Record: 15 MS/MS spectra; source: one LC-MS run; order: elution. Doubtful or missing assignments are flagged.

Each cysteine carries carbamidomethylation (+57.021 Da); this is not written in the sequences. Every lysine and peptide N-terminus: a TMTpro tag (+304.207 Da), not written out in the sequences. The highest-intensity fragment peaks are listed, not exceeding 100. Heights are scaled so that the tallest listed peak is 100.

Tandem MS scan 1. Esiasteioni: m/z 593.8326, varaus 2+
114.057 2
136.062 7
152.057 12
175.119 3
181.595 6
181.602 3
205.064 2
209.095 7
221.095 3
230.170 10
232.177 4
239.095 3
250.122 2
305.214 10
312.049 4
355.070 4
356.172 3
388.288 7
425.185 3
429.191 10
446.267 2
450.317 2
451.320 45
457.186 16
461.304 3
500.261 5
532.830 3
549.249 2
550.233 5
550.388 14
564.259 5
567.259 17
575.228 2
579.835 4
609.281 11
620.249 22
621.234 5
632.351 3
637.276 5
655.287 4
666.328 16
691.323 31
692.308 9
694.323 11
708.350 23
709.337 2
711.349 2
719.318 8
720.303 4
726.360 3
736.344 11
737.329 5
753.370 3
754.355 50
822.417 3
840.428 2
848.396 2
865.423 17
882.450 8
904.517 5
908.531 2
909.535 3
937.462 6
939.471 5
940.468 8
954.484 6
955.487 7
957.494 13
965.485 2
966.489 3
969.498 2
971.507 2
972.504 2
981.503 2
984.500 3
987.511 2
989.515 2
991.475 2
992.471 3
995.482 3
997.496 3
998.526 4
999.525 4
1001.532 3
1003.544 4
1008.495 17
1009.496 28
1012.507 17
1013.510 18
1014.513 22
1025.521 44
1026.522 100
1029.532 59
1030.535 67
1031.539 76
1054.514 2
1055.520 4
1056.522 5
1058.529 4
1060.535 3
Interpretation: no peptide assigned
Observed mass: 1185.651 Da

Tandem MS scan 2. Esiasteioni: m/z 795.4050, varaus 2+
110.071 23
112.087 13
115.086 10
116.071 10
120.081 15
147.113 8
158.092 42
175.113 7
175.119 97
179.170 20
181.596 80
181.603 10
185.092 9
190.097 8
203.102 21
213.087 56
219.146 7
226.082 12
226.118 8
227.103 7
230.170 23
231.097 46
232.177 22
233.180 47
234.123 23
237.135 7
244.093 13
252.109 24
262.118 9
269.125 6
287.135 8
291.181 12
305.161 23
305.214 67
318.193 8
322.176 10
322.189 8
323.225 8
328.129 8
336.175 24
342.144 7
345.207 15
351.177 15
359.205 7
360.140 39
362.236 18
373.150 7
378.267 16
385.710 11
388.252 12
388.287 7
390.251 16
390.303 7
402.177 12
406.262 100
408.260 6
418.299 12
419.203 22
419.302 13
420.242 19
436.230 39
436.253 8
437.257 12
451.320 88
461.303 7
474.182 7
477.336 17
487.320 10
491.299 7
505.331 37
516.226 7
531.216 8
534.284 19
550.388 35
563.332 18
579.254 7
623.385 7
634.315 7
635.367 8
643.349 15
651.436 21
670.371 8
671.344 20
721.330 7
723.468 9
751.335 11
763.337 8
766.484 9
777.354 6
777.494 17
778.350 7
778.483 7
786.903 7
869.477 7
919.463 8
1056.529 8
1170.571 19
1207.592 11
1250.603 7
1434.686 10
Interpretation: DNHVVAAGSMER, 0.99
Backbone bonds with an ion: 6 of 11
Organism: Mus musculus
Observed mass: 1588.795 Da
Annotated peaks: 110.071 -> immonium H, 112.087 -> immonium R-NH3, 158.092 -> y1-NH3, 175.119 -> y1, 287.135 -> y2-NH3, 305.214 -> tag ion, 420.242 -> b1, 534.284 -> b2, 579.254 -> y5, 643.349 -> a3, 671.344 -> b3, 721.330 -> y7, 869.477 -> b5, 919.463 -> y9, 1056.529 -> y10, 1170.571 -> y11

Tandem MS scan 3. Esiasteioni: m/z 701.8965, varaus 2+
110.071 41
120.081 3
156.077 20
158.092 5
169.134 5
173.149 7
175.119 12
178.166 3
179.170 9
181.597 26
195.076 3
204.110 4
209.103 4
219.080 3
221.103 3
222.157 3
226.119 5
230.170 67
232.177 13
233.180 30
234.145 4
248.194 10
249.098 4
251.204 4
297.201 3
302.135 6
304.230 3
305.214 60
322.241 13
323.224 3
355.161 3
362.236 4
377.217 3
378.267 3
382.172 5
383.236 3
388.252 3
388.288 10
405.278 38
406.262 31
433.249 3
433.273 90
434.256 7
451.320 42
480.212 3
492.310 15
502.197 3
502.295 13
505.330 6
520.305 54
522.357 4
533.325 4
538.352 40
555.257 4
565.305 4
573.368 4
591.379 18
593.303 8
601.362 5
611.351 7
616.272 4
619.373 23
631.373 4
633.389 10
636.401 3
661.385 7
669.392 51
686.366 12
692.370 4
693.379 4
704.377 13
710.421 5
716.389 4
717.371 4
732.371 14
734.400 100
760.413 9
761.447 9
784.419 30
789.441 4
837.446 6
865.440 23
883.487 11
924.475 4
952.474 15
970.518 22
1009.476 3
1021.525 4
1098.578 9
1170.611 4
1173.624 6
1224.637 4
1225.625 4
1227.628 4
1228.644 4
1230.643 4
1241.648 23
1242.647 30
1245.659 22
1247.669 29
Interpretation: QSVDMSK, 0.99
Backbone bonds with an ion: 6 of 6
Organism: Mus musculus
Observed mass: 1401.778 Da
Annotated peaks: 219.080 -> internal MS, 302.135 -> internal SVD, 305.214 -> tag ion, 405.278 -> a1, 433.273 -> b1, 451.320 -> y1, 492.310 -> a2, 502.295 -> b2-H2O, 520.305 -> b2, 538.352 -> y2, 591.379 -> a3, 601.362 -> b3-H2O, 619.373 -> b3, 669.392 -> y3, 693.379 -> prec-NH3^2, 716.389 -> b4-H2O, 717.371 -> b4-NH3, 734.400 -> b4, 784.419 -> y4, 837.446 -> a5, 865.440 -> b5, 883.487 -> y5, 924.475 -> a6, 952.474 -> b6, 970.518 -> y6

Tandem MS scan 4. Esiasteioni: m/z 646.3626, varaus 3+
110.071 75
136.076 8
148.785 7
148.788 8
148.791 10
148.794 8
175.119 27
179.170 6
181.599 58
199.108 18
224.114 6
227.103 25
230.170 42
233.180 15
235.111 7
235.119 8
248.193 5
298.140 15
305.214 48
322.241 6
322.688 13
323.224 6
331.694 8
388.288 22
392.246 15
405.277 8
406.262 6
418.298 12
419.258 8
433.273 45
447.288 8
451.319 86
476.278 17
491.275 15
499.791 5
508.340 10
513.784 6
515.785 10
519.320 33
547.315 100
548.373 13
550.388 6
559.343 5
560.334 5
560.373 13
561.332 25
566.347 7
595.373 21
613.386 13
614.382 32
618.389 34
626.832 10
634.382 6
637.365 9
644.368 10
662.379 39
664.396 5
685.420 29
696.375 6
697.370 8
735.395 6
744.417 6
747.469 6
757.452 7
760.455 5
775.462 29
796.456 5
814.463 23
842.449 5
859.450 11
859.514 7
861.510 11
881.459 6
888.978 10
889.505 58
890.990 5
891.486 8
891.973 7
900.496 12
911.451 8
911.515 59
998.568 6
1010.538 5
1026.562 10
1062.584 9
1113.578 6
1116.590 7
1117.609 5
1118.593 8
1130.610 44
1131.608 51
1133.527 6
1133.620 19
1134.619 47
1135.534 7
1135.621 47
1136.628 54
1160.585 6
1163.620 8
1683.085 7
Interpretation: QQTLNHPEAYK, 0.99
Backbone bonds with an ion: 10 of 10
Observed mass: 1936.066 Da
Annotated peaks: 110.071 -> immonium H, 136.076 -> immonium Y, 298.140 -> internal PEA, 305.214 -> tag ion, 405.277 -> a1, 433.273 -> b1, 451.319 -> y1, 513.784 -> b6^2, 515.785 -> y6-H2O^2, 561.332 -> b2, 614.382 -> y2, 626.832 -> b8^2, 634.382 -> a3, 644.368 -> b3-H2O, 662.379 -> b3, 685.420 -> y3, 747.469 -> a4, 757.452 -> b4-H2O, 775.462 -> b4, 796.456 -> y4-H2O, 814.463 -> y4, 861.510 -> a5, 889.505 -> b5, 911.515 -> y5, 998.568 -> a6, 1026.562 -> b6

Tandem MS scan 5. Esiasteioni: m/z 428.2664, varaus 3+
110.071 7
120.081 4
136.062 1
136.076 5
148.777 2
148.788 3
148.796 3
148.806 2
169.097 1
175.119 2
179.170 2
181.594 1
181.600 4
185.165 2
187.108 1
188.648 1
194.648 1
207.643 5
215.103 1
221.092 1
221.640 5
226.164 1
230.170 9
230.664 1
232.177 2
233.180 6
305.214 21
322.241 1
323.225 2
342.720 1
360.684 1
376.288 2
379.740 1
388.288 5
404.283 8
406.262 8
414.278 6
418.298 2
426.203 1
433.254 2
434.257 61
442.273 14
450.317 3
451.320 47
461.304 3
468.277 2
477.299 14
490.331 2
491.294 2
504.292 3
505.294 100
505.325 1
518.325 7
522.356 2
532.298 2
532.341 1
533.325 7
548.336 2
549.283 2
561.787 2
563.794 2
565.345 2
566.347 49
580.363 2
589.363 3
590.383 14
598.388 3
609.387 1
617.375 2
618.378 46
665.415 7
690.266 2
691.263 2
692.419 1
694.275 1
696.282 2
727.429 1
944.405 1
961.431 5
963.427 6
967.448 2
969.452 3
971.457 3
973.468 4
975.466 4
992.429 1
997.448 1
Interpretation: unknown
Observed mass: 1281.777 Da

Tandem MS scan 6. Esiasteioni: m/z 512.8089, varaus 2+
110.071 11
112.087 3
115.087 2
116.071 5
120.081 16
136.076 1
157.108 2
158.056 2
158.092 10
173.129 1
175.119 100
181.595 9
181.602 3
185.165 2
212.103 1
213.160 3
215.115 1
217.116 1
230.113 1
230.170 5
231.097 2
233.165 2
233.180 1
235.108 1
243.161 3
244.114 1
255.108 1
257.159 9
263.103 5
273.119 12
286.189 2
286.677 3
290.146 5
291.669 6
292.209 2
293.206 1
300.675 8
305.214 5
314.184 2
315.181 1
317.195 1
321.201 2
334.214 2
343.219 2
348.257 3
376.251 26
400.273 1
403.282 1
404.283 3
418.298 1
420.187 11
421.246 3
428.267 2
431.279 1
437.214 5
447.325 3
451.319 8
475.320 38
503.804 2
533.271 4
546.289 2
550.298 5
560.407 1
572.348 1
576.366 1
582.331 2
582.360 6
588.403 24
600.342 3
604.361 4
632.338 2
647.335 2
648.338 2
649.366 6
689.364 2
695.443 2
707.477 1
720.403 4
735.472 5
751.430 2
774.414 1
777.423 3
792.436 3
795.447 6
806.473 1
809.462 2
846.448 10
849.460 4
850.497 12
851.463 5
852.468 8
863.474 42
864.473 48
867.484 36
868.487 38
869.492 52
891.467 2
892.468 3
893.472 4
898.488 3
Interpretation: no confident match
Observed mass: 1023.603 Da

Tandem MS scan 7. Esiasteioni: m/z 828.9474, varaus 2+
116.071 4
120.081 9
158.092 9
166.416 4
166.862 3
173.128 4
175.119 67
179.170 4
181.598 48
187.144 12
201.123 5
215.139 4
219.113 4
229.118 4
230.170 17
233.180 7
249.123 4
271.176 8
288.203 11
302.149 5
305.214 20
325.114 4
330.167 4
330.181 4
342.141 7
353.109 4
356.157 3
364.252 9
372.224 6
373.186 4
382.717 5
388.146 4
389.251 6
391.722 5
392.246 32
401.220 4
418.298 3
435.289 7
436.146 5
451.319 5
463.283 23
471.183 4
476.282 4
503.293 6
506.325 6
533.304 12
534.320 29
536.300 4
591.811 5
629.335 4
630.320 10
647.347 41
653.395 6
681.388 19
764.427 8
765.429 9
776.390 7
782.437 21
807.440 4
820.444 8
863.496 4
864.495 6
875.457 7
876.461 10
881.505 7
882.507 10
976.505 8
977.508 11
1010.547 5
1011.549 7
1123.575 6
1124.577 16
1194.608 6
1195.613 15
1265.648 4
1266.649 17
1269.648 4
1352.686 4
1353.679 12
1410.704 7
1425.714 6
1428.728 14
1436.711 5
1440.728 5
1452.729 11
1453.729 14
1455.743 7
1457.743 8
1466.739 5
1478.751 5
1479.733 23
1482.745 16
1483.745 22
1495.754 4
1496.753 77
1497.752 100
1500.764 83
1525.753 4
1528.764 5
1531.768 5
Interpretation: SAAFTVENGSTIR, 0.99
Backbone bonds with an ion: 12 of 12
Organism: Mus musculus
Observed mass: 1655.880 Da
Annotated peaks: 120.081 -> immonium F, 158.092 -> y1-NH3, 175.119 -> y1, 271.176 -> y2-NH3, 288.203 -> y2, 305.214 -> tag ion, 330.167 -> internal TVE, 364.252 -> a1, 372.224 -> y3-NH3, 388.146 -> internal ENGS, 389.251 -> y3, 392.246 -> b1, 435.289 -> a2, 463.283 -> b2, 476.282 -> y4, 506.325 -> a3, 533.304 -> y5, 534.320 -> b3, 629.335 -> y6-H2O, 630.320 -> y6-NH3, 647.347 -> y6, 653.395 -> a4, 681.388 -> b4, 764.427 -> b5-H2O, 776.390 -> y7, 782.437 -> b5, 863.496 -> b6-H2O, 875.457 -> y8, 881.505 -> b6, 976.505 -> y9, 1010.547 -> b7, 1123.575 -> y10, 1194.608 -> y11, 1265.648 -> y12

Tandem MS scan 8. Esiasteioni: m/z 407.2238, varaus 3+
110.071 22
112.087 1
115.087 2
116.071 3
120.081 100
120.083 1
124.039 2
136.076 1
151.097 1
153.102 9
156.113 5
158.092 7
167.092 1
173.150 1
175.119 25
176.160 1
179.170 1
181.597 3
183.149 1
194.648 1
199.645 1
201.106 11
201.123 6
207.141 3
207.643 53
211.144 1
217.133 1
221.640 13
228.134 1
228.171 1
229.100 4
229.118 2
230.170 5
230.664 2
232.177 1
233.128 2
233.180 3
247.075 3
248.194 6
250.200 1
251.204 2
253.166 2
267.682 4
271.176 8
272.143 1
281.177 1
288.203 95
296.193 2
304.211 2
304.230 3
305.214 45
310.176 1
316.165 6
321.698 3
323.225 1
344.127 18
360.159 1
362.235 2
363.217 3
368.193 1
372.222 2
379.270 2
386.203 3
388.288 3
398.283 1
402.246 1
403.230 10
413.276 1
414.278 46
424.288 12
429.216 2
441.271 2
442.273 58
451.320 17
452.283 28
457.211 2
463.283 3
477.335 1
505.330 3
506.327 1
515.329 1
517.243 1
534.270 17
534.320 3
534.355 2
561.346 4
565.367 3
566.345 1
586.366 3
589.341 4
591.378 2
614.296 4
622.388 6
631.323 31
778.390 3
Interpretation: HFPMDLR, 0.99
Backbone bonds with an ion: 6 of 6
Organism: Mus musculus
Observed mass: 1218.650 Da
Annotated peaks: 110.071 -> immonium H, 112.087 -> immonium R-NH3, 120.081 -> immonium F, 158.092 -> y1-NH3, 175.119 -> y1, 201.106 -> internal PM-CO, 201.123 -> internal DL-CO, 221.640 -> b1^2, 229.100 -> internal PM, 229.118 -> internal DL, 247.075 -> internal MD, 271.176 -> y2-NH3, 288.203 -> y2, 305.214 -> tag ion, 316.165 -> y5^2, 344.127 -> internal PMD, 360.159 -> internal MDL, 386.203 -> y3-NH3, 403.230 -> y3, 414.278 -> a1, 442.273 -> b1, 457.211 -> internal PMDL, 517.243 -> y4-NH3, 534.270 -> y4, 561.346 -> a2, 589.341 -> b2, 614.296 -> y5-NH3, 631.323 -> y5, 778.390 -> y6

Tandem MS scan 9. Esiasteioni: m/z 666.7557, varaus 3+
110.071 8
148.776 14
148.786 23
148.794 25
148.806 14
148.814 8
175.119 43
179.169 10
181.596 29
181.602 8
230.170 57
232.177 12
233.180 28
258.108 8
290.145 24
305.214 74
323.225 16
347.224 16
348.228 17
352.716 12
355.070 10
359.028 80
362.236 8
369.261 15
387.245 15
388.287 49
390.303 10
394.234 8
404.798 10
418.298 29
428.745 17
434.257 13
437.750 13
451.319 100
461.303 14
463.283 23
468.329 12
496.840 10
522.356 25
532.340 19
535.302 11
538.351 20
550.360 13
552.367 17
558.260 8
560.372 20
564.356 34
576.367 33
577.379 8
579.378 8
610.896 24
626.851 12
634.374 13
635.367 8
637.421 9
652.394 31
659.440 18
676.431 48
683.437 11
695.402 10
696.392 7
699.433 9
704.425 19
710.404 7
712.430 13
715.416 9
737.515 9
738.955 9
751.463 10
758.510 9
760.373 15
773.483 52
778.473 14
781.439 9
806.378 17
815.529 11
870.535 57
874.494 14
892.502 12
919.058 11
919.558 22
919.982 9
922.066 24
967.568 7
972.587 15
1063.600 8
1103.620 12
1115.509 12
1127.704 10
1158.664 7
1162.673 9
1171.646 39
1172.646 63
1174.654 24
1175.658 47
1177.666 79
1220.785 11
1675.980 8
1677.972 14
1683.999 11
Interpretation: KVVGLDQQAK, 0.90
Backbone bonds with an ion: 7 of 9
Organism: Mus musculus
Observed mass: 1997.245 Da
Annotated peaks: 305.214 -> tag ion, 369.261 -> b1^2, 451.319 -> y1, 468.329 -> b3^2, 496.840 -> b4^2, 522.356 -> y2, 610.896 -> b6^2, 737.515 -> b1, 738.955 -> b8^2, 778.473 -> y4, 1063.600 -> y7, 1162.673 -> y8, 1220.785 -> b6

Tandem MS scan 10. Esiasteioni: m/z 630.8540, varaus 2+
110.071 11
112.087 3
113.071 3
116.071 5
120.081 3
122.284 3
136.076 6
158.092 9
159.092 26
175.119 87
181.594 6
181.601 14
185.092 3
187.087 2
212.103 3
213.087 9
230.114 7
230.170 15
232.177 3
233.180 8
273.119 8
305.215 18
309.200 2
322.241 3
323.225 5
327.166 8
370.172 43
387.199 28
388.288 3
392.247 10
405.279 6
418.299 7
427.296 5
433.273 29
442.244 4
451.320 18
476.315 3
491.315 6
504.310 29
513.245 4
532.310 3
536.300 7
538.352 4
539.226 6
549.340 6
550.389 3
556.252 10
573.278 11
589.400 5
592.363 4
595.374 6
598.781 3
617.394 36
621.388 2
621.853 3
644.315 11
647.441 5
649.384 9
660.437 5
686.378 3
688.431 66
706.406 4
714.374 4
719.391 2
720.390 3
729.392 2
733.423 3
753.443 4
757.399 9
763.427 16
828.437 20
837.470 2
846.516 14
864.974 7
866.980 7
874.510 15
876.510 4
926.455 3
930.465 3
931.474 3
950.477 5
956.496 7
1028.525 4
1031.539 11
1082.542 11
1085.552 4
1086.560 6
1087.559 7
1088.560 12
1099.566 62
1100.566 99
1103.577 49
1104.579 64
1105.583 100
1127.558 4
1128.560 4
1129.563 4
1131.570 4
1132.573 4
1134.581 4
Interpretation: QALAWPDR, 0.99
Backbone bonds with an ion: 6 of 7
Organism: Mus musculus
Observed mass: 1259.693 Da
Annotated peaks: 112.087 -> immonium R-NH3, 158.092 -> y1-NH3, 159.092 -> immonium W, 175.119 -> y1, 273.119 -> y2-NH3, 305.215 -> tag ion, 370.172 -> y3-NH3, 387.199 -> y3, 405.279 -> a1, 433.273 -> b1, 442.244 -> internal ALAW, 476.315 -> a2, 504.310 -> b2, 556.252 -> y4-NH3, 573.278 -> y4, 589.400 -> a3, 617.394 -> b3, 621.853 -> prec-H2O^2, 644.315 -> y5, 660.437 -> a4, 688.431 -> b4, 757.399 -> y6, 828.437 -> y7, 846.516 -> a5, 874.510 -> b5

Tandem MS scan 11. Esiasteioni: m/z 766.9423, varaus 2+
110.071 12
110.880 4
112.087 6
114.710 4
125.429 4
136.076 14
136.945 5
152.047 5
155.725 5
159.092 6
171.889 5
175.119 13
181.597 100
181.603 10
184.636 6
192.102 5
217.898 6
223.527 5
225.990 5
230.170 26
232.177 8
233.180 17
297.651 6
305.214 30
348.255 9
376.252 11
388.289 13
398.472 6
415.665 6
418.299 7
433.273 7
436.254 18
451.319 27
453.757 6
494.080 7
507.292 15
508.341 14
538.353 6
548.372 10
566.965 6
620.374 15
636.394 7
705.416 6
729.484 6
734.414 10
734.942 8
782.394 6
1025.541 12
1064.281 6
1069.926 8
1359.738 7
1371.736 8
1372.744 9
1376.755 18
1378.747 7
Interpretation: MALNYQGK, 0.99
Backbone bonds with an ion: 7 of 7
Organism: Mus musculus
Observed mass: 1531.870 Da
Annotated peaks: 136.076 -> immonium Y, 305.214 -> tag ion, 436.254 -> b1, 451.319 -> y1, 507.292 -> b2, 508.341 -> y2, 620.374 -> b3, 636.394 -> y3, 734.414 -> b4, 1025.541 -> b6

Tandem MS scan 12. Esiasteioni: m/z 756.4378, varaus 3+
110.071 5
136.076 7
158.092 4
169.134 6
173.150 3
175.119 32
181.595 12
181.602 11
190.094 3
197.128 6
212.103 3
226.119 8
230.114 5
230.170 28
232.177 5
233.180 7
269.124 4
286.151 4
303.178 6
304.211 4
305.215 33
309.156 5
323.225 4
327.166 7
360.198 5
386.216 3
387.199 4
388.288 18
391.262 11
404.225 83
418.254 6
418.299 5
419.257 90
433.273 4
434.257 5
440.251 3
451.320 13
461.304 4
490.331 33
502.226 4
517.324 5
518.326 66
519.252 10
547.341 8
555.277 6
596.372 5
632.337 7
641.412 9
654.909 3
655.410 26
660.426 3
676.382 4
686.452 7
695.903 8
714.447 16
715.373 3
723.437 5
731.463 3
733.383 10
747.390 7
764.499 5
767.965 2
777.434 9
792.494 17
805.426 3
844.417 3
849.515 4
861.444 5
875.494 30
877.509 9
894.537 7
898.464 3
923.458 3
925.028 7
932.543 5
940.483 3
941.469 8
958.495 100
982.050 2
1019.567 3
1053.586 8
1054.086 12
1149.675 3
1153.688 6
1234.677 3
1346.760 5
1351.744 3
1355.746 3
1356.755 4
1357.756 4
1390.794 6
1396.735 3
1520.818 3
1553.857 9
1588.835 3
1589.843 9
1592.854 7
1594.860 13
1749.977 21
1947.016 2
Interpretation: NVPVYKPQTLDTQR, 0.99
Backbone bonds with an ion: 12 of 13
Organism: Mus musculus
Observed mass: 2266.292 Da
Annotated peaks: 136.076 -> immonium Y, 158.092 -> y1-NH3, 169.134 -> internal VP-CO, 175.119 -> y1, 197.128 -> internal VP, 212.103 -> internal QT-H2O, 226.119 -> internal PQ, 230.114 -> internal QT, 286.151 -> y2-NH3, 303.178 -> y2, 305.215 -> tag ion, 309.156 -> internal PQT-H2O, 327.166 -> internal PQT, 386.216 -> y3-H2O, 387.199 -> y3-NH3, 391.262 -> a1, 404.225 -> y3, 419.257 -> b1, 440.251 -> internal PQTL, 490.331 -> a2, 502.226 -> y4-NH3, 518.326 -> b2, 519.252 -> y4, 555.277 -> internal PQTLD, 596.372 -> internal YK, 632.337 -> y5, 655.410 -> b6^2, 686.452 -> a4, 695.903 -> y9^2, 714.447 -> b4, 715.373 -> y6-H2O, 733.383 -> y6, 767.965 -> b8^2, 777.434 -> y10^2, 792.494 -> internal PVYK, 844.417 -> y7-NH3, 849.515 -> a5, 861.444 -> y7, 875.494 -> y12^2, 877.509 -> b5, 925.028 -> y13^2, 932.543 -> b11^2, 940.483 -> y8-H2O, 941.469 -> y8-NH3, 958.495 -> y8, 1390.794 -> y9, 1553.857 -> y10, 1749.977 -> y12

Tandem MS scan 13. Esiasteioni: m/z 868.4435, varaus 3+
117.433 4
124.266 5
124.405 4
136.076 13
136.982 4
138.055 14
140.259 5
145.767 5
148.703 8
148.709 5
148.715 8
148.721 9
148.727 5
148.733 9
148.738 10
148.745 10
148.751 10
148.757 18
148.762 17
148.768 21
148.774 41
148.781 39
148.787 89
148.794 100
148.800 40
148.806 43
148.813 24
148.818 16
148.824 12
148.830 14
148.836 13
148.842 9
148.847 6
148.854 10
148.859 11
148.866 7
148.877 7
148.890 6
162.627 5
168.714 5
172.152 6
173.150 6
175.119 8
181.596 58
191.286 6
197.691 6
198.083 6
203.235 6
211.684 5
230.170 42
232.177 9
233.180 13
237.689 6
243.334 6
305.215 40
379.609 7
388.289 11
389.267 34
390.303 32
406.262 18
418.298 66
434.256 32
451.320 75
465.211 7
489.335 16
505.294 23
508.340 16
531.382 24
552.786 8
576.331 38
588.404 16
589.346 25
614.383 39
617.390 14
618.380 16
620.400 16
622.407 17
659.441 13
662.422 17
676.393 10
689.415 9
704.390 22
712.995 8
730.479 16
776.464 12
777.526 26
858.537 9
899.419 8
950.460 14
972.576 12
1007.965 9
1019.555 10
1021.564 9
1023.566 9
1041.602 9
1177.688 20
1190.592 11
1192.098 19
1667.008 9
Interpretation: not identified
Observed mass: 2602.309 Da

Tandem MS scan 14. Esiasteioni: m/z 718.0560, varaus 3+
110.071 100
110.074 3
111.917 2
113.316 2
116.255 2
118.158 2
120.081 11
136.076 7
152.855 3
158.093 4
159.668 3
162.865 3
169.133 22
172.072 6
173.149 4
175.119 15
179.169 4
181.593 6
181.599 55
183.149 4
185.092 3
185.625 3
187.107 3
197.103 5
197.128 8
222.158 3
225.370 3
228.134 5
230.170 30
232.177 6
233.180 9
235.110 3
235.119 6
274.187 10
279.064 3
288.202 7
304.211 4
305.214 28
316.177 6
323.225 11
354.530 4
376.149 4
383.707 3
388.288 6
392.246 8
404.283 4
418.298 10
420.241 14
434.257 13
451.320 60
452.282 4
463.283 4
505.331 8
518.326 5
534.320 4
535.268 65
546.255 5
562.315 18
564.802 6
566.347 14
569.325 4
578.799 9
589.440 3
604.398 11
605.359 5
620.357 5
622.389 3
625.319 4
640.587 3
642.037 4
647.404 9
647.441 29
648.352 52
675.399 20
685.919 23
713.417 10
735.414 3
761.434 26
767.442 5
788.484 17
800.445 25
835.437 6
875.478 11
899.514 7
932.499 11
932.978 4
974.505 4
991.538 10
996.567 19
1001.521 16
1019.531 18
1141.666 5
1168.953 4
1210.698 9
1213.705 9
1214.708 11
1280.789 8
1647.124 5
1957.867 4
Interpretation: DDILNGSHPVSFDK, 0.99
Backbone bonds with an ion: 13 of 13
Organism: Mus musculus
Observed mass: 2151.146 Da
Annotated peaks: 110.071 -> immonium H, 120.081 -> immonium F, 169.133 -> internal PV-CO, 172.072 -> internal NG, 187.107 -> internal VS, 197.128 -> internal PV, 228.134 -> internal LN, 235.110 -> internal SF, 235.119 -> internal HP, 305.214 -> tag ion, 392.246 -> a1, 420.241 -> b1, 451.320 -> y1, 535.268 -> b2, 546.255 -> internal PVSFD, 566.347 -> y2, 578.799 -> b8^2, 620.357 -> a3, 648.352 -> b3, 713.417 -> y3, 761.434 -> b4, 800.445 -> y4, 875.478 -> b5, 899.514 -> y5, 932.499 -> b6, 991.538 -> a7, 996.567 -> y6, 1001.521 -> b7-H2O, 1019.531 -> b7

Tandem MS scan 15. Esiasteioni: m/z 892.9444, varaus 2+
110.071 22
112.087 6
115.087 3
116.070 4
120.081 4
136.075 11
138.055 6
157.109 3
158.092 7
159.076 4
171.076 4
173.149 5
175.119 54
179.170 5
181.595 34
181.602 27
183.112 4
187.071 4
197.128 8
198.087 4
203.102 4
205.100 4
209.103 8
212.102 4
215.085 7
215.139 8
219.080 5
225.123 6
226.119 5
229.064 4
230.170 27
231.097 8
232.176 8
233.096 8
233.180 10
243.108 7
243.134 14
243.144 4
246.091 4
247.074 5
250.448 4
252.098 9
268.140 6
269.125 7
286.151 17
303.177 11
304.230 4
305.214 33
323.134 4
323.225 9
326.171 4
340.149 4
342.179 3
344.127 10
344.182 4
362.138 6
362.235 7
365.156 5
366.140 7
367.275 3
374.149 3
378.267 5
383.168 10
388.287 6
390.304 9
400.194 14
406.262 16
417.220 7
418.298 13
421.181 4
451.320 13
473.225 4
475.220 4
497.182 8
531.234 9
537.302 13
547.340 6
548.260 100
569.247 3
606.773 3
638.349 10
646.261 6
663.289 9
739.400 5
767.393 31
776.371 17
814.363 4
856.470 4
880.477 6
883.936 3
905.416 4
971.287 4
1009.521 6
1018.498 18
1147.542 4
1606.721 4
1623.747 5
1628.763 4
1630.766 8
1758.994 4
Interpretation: TMTELEIDMNQR, 0.99
Backbone bonds with an ion: 11 of 11
Organism: Mus musculus
Observed mass: 1783.874 Da
Annotated peaks: 112.087 -> immonium R-NH3, 157.109 -> y1-H2O, 158.092 -> y1-NH3, 175.119 -> y1, 286.151 -> y2-NH3, 303.177 -> y2, 305.214 -> tag ion, 326.171 -> internal TEL-H2O, 344.127 -> internal MTE-H2O, 344.182 -> internal TEL, 362.138 -> internal MTE, 374.149 -> internal MNQ, 378.267 -> a1, 400.194 -> y3-NH3, 406.262 -> b1, 417.220 -> y3, 473.225 -> internal TELE, 475.220 -> internal MTEL, 531.234 -> y4-NH3, 537.302 -> b2, 548.260 -> y4, 638.349 -> b3, 646.261 -> y5-NH3, 663.289 -> y5, 739.400 -> a4, 767.393 -> b4, 776.371 -> y6, 880.477 -> b5, 883.936 -> prec-H2O^2, 905.416 -> y7, 1009.521 -> b6, 1018.498 -> y8, 1147.542 -> y9

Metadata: Source organism: Mus musculus. Experimental condition: material: liver; mixed channels: liver from 8 mouse strains (129S1/SvImJ, A/J, C57BL/6J, CAST/EiJ, NOD/ShiLtJ, NZO/HlLtJ, PWK/PhJ, WSB/EiJ). Digested with trypsin. Which instrument and fragmentation? Orbitrap Eclipse and HCD.